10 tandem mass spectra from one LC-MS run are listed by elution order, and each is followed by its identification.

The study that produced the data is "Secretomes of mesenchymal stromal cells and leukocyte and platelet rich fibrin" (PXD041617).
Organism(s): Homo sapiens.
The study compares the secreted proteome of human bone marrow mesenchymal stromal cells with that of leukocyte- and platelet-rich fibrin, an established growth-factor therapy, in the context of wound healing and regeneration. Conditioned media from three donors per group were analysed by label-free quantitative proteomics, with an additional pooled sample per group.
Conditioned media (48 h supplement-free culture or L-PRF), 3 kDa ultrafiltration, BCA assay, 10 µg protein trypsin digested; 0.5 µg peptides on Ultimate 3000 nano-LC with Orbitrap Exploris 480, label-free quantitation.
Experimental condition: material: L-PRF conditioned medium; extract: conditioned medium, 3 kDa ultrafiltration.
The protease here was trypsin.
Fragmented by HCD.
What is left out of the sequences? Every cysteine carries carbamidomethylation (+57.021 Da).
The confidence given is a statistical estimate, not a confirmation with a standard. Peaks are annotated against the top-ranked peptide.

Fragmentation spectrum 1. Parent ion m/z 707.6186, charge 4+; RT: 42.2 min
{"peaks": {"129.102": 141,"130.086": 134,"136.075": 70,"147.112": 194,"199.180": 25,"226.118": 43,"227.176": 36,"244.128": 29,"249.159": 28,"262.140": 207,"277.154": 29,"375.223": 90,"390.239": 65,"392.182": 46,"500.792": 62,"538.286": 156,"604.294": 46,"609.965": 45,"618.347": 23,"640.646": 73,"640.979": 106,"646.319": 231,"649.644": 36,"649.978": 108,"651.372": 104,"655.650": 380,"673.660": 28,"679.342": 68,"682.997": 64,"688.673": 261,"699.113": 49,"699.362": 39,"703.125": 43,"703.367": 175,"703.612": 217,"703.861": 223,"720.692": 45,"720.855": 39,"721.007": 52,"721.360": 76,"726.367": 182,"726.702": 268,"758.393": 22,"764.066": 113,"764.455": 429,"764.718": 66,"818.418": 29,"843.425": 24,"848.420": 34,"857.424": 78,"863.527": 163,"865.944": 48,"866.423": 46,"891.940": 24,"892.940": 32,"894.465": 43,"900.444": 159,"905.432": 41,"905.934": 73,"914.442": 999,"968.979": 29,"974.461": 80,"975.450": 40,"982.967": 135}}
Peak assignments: y1 +K (147.112); y2 +D (262.140); y3 +L (375.223); y4 +Y (538.286); y5 +I (651.372); y6 +L (764.455); y7 +V (863.527); y8(2+) +H (500.792); b12(2+) (720.855); b15(2+) +VSS (857.424); b16(2+) +N (914.442); b16(3+) (609.965); b17(2+) +H (982.967); b17(3+) (655.650); b18(3+) +V (688.673); b19(3+) +L (726.367); b20(3+) +I (764.066); b21(3+) +Y (818.418); y1-H2O (129.102); y1-NH3 (130.086); y2-H2O (244.128); b15-H2O(2+) (848.420); b16-H2O(2+) (905.432); b16-NH3(2+) (905.934); b17-NH3(2+) (974.461); precursor-NH3(4+) (703.367); int(LI-CO) (199.180); int(LI) (227.176); int(IY-CO) (249.159); int(IY) (277.154); int(LIY) (390.239); int(YLD) (392.182); immonium Y (136.075); precursor-NH3(4+) M+1 (703.612); precursor-NH3(4+) M+2 (703.861); b19(3+) M+1 (726.702)
Possible sequences:
  MLERSNHVSRTEVSSNHVLIYLDK, 90%
PTMs: none | Elemental formula: C121H199N37O39S

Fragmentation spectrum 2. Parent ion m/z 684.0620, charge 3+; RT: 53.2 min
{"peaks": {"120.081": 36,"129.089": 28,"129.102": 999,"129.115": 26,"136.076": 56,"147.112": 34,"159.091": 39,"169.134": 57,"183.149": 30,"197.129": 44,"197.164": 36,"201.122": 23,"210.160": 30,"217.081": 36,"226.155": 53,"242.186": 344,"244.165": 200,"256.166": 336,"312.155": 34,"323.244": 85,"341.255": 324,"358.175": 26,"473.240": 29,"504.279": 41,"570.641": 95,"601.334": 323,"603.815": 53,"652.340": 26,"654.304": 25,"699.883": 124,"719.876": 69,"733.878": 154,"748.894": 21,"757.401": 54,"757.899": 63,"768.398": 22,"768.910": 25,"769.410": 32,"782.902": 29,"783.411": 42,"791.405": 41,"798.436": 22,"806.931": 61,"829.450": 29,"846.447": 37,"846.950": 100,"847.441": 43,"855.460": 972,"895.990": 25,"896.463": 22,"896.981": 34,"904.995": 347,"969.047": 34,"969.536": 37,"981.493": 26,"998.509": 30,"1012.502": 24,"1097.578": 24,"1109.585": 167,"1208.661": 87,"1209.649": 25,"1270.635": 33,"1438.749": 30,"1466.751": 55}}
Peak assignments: y1 +K (147.112); y2 +P (244.165); y4 +PY (504.279); y5 +P (601.334); y11(2+) (699.883); y12(2+) +D (757.401); y13(2+) +V (806.931); y14(2+) +P (855.460); y14(3+) (570.641); y15(2+) +V (904.995); y16(2+) +K (969.047); b2 +IK (242.186); b3 +V (341.255); y1-H2O (129.102); y2-H2O (226.155); y12-NH3(2+) (748.894); y14-H2O(2+) (846.447); y14-NH3(2+) (846.950); y15-H2O(2+) (895.990); b3-H2O (323.244); int(VP-CO) (169.134); int(VP) (197.129); int(PVD) (312.155); int(PPY) (358.175); immonium R (129.115); immonium Y (136.076); immonium W (159.091); y12(2+) M+1 (757.899)
Possible sequences:
  IKVPVDWNRVNKPPYPK, 99%
PTMs: none | Elemental formula: C97H152N26O23

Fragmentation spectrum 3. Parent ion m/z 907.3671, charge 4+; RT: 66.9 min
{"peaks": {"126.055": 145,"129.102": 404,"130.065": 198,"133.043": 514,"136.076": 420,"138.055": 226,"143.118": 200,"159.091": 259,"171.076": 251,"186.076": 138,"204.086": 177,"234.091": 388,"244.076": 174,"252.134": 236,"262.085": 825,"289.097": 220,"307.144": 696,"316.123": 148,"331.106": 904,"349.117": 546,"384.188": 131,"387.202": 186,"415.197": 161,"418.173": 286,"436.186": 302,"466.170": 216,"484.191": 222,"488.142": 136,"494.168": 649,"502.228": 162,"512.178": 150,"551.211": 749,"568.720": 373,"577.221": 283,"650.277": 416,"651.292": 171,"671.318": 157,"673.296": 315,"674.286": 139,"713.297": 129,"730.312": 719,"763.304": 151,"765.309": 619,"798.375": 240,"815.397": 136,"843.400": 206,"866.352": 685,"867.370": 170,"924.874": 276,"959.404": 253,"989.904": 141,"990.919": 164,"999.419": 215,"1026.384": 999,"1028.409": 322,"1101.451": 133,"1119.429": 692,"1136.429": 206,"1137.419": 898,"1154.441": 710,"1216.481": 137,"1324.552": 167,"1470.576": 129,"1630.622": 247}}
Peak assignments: y2 +CK (307.144); y3 +E (436.186); y4 +D (551.211); y5 +V (650.277); y6 +D (765.309); y7 +T (866.352); y8 +C (1026.384); y9 +Q (1154.441); y11 +GI (1324.552); b2 +CT (262.085); b3 +S (349.117); b4 +Y (512.178); b13 (1470.576); b14 +C (1630.622); y1-H2O (129.102); y3-H2O (418.173); y9-H2O (1136.429); y9-NH3 (1137.419); y9-H2O(2+) (568.720); y18-H2O(2+) (989.904); b2-H2O (244.076); b3-H2O (331.106); b4-H2O (494.168); a1 (133.043); a2 (234.091); int(PPG) (252.134); int(QC) (289.097); int(SGNG) (316.123); int(PPGY) (415.197); int(PPGYS) (502.228); immonium Y (136.076); immonium W (159.091)
Possible sequences:
  CTSYPDGSWKCGACPPGYSGNGIQCTDVDECK, 90%
PTMs: only the fixed ones | Elemental formula: C148H220N42O55S5

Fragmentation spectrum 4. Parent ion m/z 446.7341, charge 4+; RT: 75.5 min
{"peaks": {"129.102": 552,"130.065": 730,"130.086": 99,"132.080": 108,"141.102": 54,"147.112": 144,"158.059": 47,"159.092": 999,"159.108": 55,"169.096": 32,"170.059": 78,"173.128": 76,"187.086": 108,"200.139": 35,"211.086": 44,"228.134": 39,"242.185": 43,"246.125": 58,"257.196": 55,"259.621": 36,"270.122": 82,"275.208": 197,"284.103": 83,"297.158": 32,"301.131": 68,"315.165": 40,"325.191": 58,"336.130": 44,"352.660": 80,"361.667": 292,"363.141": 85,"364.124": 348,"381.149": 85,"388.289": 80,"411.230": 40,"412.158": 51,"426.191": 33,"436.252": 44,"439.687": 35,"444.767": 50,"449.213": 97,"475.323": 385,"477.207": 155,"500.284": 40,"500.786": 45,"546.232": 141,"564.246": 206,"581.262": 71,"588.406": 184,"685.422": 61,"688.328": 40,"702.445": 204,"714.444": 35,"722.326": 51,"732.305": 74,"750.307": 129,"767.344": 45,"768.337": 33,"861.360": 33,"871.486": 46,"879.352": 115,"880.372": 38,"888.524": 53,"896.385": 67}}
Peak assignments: y1 +K (147.112); y2 +K (275.208); y3 +I (388.289); y4 +S (475.323); y5 +L (588.406); y6 +N (702.445); y7 +W (888.524); y7(2+) (444.767); b3 +QDH (381.149); b5 +LS (581.262); b6 +W (767.344); b7 +E (896.385); y1-H2O (129.102); y1-NH3 (130.086); y2-H2O (257.196); y6-NH3 (685.422); y7-NH3(2+) (436.252); y8-H2O(2+) (500.284); b3-H2O (363.141); b3-NH3 (364.124); b4-NH3 (477.207); b5-NH3 (564.246); b7-NH3 (879.352); b7-H2O(2+) (439.687); int(NL-CO) (200.139); int(NL) (228.134); int(IK) (242.185); int(WN) (301.131); int(NLS) (315.165); immonium W (159.092); y8-H2O(2+) M+1 (500.786)
Possible sequences:
  QDHLSWEWNLSIKK, 99%
PTMs: none | Elemental formula: C82H122N22O23

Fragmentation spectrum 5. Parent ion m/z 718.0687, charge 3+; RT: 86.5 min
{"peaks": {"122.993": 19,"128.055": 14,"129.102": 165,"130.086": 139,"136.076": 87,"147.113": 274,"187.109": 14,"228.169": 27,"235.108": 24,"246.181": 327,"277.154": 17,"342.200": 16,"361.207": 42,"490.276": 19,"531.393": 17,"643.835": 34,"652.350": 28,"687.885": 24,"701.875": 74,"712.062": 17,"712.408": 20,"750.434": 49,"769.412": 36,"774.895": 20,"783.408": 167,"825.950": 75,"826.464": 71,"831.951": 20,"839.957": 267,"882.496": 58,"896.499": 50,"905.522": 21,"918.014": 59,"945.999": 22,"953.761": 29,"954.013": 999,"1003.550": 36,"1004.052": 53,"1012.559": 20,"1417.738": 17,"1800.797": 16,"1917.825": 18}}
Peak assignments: y1 +K (147.113); y2 +V (246.181); y3 +D (361.207); b2 +YA (235.108); b4 +VR (490.276); b6 +FI (750.434); b11(2+) (652.350); b12(2+) +V (701.875); b13(2+) +Y (783.408); b14(2+) +L (839.957); b15(2+) +I (896.499); b16(2+) +D (954.013); b17(2+) +V (1003.550); y1-H2O (129.102); y1-NH3 (130.086); y2-H2O (228.169); b11-NH3(2+) (643.835); b13-NH3(2+) (774.895); precursor-H2O(3+) (712.062); int(YL) (277.154); int(LID) (342.200); immonium Y (136.076); b17(2+) M+1 (1004.052)
Possible sequences:
  YAVRFIPRENGVYLIDVK, 99%
PTMs: none | Elemental formula: C101H158N26O26

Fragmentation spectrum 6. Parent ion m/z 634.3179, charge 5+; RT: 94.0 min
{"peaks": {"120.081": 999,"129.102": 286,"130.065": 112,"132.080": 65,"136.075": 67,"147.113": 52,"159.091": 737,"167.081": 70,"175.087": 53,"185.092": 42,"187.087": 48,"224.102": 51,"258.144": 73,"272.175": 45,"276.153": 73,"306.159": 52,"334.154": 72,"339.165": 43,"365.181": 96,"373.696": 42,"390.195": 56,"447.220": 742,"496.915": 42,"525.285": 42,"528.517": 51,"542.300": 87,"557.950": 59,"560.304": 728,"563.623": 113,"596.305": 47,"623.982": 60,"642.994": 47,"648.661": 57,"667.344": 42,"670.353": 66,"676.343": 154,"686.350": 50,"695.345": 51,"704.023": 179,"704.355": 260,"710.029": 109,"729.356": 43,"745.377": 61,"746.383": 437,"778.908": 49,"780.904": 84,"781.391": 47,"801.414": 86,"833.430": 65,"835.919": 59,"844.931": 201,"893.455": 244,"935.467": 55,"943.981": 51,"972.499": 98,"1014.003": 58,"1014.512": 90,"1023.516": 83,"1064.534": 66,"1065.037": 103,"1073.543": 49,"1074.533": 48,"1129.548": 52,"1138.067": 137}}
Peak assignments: y1 +K (147.113); y2 +E (276.153); y3 +N (390.195); y4 +G (447.220); y5 +L (560.304); y6 +W (746.383); y6(2+) (373.696); y7 +F (893.455); b6 (833.430); b11(2+) (676.343); b12(3+) +H (496.915); b13(2+) +L (801.414); b14(2+) +S (844.931); b14(3+) (563.623); b16(2+) +PT (943.981); b17(2+) +G (972.499); b17(3+) (648.661); b19(2+) +TT (1073.543); b20(2+) +E (1138.067); y1-H2O (129.102); y2-H2O (258.144); y3-NH3(2+) (187.087); y6-NH3 (729.356); y6-NH3(2+) (365.181); b4-NH3 (525.285); b11-H2O(2+) (667.344); b14-H2O(2+) (835.919); b16-NH3(2+) (935.467); b18-H2O(2+) (1014.003); b18-NH3(2+) (1014.512); b19-H2O(2+) (1064.534); b20-NH3(2+) (1129.548); int(SP-H2O) (167.081); int(SP) (185.092); int(FW-CO) (306.159); int(FW) (334.154); immonium F (120.081); immonium Y (136.075); immonium W (159.091); b19-H2O(2+) M+1 (1065.037)
Possible sequences:
  KNWIQYKEGFGHLSPTGTTEFWLGNEK, 99%
PTMs: none | Elemental formula: C147H211N37O42

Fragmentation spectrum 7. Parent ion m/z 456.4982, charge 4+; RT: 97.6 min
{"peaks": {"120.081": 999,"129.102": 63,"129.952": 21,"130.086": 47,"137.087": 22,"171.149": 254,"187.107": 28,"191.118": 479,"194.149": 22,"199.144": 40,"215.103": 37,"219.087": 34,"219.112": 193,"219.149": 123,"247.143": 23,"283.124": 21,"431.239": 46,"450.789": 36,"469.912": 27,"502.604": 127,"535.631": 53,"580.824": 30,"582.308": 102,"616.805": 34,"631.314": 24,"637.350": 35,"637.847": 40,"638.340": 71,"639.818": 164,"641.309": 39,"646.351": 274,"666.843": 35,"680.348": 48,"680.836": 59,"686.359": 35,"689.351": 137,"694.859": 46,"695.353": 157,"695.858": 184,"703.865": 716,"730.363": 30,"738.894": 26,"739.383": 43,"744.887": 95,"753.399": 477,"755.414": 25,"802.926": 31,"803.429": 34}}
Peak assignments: y7(2+) (450.789); y9(2+) +ME (580.824); y10(2+) +M (646.351); y10(3+) (431.239); y11(2+) +D (703.865); y12(2+) +V (753.399); y12(3+) (502.604); y13(2+) +V (802.926); y13(3+) (535.631); b2 +AF (219.112); y1-H2O (129.102); y1-NH3 (130.086); y10-H2O(2+) (637.350); y10-NH3(2+) (637.847); y11-H2O(2+) (694.859); y11-NH3(2+) (695.353); y12-NH3(2+) (744.887); a2 (191.118); int(VV-CO) (171.149); int(VD-CO) (187.107); int(VV) (199.144); int(VD) (215.103); int(FV-CO) (219.149); int(FV) (247.143); immonium F (120.081); y11-NH3(2+) M+1 (695.858); y13(2+) M+1 (803.429)
Possible sequences:
  AFVVDMMERLRISQK, 90%
PTMs: none | Elemental formula: C79H135N23O22S2

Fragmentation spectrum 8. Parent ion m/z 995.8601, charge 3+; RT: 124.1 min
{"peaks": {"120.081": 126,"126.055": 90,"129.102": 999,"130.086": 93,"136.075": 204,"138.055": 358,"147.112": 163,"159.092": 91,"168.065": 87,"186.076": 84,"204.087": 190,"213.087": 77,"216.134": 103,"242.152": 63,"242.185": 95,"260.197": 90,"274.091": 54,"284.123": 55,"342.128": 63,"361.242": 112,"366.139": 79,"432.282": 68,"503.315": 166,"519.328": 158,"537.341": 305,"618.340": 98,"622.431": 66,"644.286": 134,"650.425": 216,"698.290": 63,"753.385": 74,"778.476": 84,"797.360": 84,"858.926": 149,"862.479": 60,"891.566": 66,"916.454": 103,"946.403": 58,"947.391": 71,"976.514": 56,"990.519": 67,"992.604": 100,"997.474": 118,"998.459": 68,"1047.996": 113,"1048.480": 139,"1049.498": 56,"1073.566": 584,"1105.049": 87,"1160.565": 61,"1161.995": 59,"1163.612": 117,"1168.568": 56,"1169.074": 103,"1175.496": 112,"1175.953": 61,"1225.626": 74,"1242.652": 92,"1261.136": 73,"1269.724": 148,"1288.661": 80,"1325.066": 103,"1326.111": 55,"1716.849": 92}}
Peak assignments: y1 +K (147.112); y2 +L (260.197); y3 +T (361.242); y4 +A (432.282); y5 +A (503.315); y6 +D (618.340); y8 +MI (862.479); y9 +N (976.514); y10 +P (1073.566); y16 (1716.849); y16(2+) (858.926); y18(2+) +YN (997.474); y19(2+) +T (1047.996); y21(2+) +QL (1168.568); b5 (537.341); b6 +I (650.425); b7 +Q (778.476); b8 +L (891.566); b9 +T (992.604); b11 +YN (1269.724); y1-H2O (129.102); y1-NH3 (130.086); y2-H2O (242.185); b5-H2O (519.328); a6 (622.431); int(PD) (213.087); int(SK) (216.134); int(PDE) (342.128); int(PDESSK) (644.286); immonium Y (136.075); y21(2+) M+1 (1169.074)
Possible sequences:
  [Gln->pyro-Glu]-QLIKAIQLTYNPDESSKPNMIDAATLK, 99%
PTMs: cyclisation to pyroglutamate on the N-terminus | Elemental formula: C132H217N33O43S

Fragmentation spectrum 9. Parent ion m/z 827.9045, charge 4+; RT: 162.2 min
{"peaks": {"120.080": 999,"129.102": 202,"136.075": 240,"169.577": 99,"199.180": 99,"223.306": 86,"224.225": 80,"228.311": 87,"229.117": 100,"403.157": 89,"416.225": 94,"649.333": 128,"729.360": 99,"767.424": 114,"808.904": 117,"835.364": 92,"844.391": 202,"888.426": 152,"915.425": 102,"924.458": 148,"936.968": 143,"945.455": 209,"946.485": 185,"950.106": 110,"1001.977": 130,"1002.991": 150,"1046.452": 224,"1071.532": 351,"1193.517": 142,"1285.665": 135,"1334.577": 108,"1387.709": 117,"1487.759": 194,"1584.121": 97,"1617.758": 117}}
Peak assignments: y5 (649.333); y7 +QF (924.458); y8 +F (1071.532); y10 +TL (1285.665); y12 +TT (1487.759); y13(2+) +E (808.904); y16(2+) +DSA (945.455); b11 (1046.452); b12 +F (1193.517); y1-H2O (129.102); int(DI) (229.117); immonium F (120.080)
Possible sequences:
  AAGSDVDIDMAFILDSAETTTLFQFNEMKK, 90%
PTMs: none | Elemental formula: C145H226N34O50S2

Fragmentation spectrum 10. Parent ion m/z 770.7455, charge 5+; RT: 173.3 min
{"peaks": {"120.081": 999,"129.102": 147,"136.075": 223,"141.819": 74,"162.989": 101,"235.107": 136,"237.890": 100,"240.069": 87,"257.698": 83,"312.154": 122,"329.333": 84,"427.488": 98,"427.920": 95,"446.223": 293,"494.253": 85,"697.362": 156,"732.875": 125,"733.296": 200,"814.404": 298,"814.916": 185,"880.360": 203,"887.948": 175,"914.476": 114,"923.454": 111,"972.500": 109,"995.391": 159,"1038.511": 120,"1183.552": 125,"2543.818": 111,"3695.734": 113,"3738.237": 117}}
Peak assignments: y4 (446.223); y7 +GDD (733.296); y8 +F (880.360); y9 +D (995.391); b13(2+) (732.875); b14(2+) +Y (814.404); b15(2+) +F (887.948); b16(2+) +A (923.454); a2 (129.102); int(YA) (235.107); immonium F (120.081); immonium Y (136.075)
Possible sequences:
  VGPEADKYRLTYAYFAGGDAGDAFDGFDFGDDPSDK, 90%
PTMs: none | Elemental formula: C173H237N41O60